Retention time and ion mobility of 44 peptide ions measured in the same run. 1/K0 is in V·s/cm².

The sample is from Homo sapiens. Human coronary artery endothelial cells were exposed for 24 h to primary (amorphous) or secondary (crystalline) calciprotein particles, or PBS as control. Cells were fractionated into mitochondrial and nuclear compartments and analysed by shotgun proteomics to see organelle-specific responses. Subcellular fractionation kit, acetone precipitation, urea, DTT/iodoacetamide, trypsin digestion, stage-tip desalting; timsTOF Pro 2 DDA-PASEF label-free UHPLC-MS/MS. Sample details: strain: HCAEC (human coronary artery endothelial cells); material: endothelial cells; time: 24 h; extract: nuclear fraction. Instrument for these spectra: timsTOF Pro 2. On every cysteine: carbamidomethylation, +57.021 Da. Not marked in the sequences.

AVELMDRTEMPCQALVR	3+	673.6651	31.3	0.903
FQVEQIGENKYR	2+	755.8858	17.5	1.035
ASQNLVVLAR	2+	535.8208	21.0	0.861
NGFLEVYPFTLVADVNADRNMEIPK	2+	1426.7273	51.3	1.514
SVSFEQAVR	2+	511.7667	16.7	0.833
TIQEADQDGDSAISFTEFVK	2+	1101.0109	41.2	1.202
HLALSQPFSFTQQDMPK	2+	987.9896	35.9	1.187
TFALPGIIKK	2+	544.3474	28.5	0.901
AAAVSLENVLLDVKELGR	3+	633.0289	48.2	0.889
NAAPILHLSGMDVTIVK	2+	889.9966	40.0	1.138
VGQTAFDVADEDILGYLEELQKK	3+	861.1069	51.9	1.075
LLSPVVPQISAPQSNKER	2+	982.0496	29.2	1.153
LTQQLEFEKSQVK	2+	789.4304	16.3	1.078
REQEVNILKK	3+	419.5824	8.7	0.721
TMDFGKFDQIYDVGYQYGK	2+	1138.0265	41.9	1.239
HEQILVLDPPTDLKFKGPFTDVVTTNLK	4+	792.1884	45.7	1.019
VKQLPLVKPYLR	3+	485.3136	21.4	0.855
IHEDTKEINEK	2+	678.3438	7.2	0.983
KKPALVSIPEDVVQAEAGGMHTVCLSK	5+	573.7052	37.3	0.877
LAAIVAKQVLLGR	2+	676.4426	29.4	1.013
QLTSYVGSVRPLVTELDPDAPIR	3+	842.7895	44.2	0.966
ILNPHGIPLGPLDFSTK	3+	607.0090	41.9	0.837
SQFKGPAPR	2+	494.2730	7.7	0.829
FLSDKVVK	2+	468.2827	12.3	0.842
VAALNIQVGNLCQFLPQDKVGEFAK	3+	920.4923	47.8	1.025
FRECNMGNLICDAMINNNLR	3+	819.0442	39.9	0.939
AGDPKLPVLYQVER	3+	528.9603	29.5	0.750
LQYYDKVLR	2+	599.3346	17.8	0.924
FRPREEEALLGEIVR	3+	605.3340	30.9	0.856
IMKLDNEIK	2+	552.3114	15.1	0.912
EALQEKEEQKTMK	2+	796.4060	7.4	1.046
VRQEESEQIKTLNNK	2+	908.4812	8.4	1.067
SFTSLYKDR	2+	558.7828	14.0	0.909
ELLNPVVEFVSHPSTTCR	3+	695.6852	41.1	0.965
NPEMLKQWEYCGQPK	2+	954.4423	23.5	1.180
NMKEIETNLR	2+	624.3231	13.1	0.955
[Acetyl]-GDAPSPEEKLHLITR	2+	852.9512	25.1	1.089
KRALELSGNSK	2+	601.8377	16.7	0.929
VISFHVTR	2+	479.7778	15.3	0.837
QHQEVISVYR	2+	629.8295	12.4	0.925
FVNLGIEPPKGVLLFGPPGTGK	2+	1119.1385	47.8	1.283
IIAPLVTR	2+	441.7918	23.6	0.798
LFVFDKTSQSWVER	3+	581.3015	33.7	0.842
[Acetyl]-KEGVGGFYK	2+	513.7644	15.0	0.863